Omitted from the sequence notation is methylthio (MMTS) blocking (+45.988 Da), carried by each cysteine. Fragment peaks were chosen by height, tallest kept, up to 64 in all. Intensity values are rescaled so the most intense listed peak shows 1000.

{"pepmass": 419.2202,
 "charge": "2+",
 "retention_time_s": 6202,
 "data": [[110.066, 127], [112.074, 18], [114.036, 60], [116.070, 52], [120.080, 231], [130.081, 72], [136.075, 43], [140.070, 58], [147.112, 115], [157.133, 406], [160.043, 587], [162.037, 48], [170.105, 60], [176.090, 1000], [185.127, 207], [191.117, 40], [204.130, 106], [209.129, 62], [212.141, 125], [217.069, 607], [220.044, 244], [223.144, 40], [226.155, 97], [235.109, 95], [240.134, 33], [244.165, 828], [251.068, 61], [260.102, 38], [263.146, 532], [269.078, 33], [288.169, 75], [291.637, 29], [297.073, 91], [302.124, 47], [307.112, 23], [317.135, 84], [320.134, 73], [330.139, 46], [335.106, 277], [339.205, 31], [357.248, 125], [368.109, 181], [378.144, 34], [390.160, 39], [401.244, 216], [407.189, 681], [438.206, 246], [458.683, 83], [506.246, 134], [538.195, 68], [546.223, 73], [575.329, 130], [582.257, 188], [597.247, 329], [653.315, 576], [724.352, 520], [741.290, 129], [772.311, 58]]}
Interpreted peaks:
F immonium	120.080
y1	147.112
a2	157.133
b2	185.127
y2-H2O	226.155
y2	244.165
y3	357.248
internal AFC	368.109
y4	506.246
y5	653.315
y6	724.352
Interpretation: LAFCLPK (firm)
Modifications: only the fixed ones; Theoretical neutral mass: 836.4289 Da; Precursor error: -3.6 ppm; Share of listed intensity explained: 32%; Bond coverage: 6 of 6; Species: Heligmosomoides polygyrus; Measured neutral mass: 836.426 Da

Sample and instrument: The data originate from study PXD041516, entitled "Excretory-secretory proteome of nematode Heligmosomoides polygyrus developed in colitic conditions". Sample source (organism): Heligmosomoides polygyrus bakeri. Experimental condition: material: excretory-secretory products; time: L4 stage (6 days post infection). Cleavage enzyme: trypsin. MS/MS acquired on LTQ Orbitrap Elite.